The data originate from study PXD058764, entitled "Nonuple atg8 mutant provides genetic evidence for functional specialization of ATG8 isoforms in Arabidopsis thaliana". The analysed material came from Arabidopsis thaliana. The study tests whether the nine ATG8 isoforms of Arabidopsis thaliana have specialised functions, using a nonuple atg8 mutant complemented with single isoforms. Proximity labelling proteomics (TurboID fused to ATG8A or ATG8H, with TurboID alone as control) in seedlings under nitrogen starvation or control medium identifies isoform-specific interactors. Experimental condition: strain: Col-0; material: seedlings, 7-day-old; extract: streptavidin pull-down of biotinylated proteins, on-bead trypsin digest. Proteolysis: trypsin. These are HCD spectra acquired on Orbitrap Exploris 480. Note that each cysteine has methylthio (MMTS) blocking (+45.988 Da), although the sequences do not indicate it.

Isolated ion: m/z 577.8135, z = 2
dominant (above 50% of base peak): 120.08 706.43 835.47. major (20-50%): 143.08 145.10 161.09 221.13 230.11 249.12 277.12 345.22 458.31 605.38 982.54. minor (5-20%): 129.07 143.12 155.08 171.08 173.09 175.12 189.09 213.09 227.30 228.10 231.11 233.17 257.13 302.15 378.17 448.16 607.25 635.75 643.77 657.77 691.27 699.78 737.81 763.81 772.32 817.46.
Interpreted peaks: 175.12 y1 +R; 345.22 y3 +GI; 458.31 y4 +I; 605.38 y5 +F; 706.43 y6 +T; 835.47 y7 +E; 982.54 y8 +F; 173.09 b2 +AT; 817.46 y7-H2O; 155.08 b2-H2O; 302.15 b3-H2O; 145.10 a2; 221.13 internal TF-CO; 231.11 internal TF-H2O; 249.12 internal TF; 277.12 internal FE; 378.17 internal TFE; 120.08 imm. F
First choice: ATFETFIGIR
ID confidence: near certain
Modifications: none; Molecular formula: C54H83N13O15; Calculated mass: 1153.6132 Da; Mass error: -0.6 ppm; Share of listed intensity explained: 69%; Backbone bonds with an ion: 7 of 9; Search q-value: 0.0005